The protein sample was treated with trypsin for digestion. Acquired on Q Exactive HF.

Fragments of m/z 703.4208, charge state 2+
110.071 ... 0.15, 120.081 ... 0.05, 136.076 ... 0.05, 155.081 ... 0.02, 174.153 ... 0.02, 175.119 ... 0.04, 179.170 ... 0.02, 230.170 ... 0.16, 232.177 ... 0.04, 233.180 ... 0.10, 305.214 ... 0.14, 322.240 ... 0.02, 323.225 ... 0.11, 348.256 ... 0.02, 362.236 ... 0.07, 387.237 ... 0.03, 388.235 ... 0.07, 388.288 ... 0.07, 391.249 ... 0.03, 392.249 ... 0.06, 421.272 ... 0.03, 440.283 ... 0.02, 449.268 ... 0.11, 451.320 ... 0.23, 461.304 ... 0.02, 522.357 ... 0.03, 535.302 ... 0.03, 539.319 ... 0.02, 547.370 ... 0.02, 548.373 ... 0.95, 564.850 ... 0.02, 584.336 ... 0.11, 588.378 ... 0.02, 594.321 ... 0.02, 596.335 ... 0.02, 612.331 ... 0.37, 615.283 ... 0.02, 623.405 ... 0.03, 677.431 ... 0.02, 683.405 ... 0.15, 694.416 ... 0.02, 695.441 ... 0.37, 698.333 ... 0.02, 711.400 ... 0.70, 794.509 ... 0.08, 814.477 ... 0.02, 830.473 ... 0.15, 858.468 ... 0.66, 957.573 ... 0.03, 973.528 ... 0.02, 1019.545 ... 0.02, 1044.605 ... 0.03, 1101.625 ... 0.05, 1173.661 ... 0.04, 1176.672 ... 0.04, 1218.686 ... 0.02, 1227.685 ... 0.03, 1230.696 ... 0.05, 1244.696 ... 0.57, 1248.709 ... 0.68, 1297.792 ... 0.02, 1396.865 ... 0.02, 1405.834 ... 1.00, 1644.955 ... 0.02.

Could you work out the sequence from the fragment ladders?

Neutral precursor mass: 1404.827 Da, from m/z 703.4208 at charge 2+.

y series, C-terminal residue first, counted from water plus a proton (19.018):
y1 451.320: +432.302 = K(+304.21)
y2 548.373: +97.053 = P
y3 695.441: +147.068 = F
y4 794.509: +99.068 = V
y5 957.573: +163.064 = Y
y6 1044.605: +87.032 = S
Delta mass, final y ion to intact peptide (MH+): 361.23 = G with the terminal +304.21

The b-ion series, read from the N-terminus, with a start of 1.007 (one proton):
b1 362.236: +361.229 = G with the terminal +304.21
b2 449.268: +87.032 = S
b3 612.331: +163.063 = Y
b4 711.400: +99.069 = V
b5 858.468: +147.068 = F
MH+ less water exceeds the last b ion by 529.36, corresponding to a gap consistent with K(+304.21) + P

[TMTpro]-GSYVFPK[TMTpro] is the matched peptide, and its calculated mass is 1404.826 Da.

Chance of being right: 0.99
Ions assigned:
120.081 → imm(F)
136.076 → imm(Y)
305.214 → cleaved tag
362.236 → b1
421.272 → a2
449.268 → b2
451.320 → y1
548.373 → y2
584.336 → a3
594.321 → b3-H2O
612.331 → b3
677.431 → y3-H2O
683.405 → a4
694.416 → prec-H2O++
695.441 → y3
711.400 → b4
794.509 → y4
830.473 → a5
858.468 → b5
957.573 → y5
1044.605 → y6
1405.834 → prec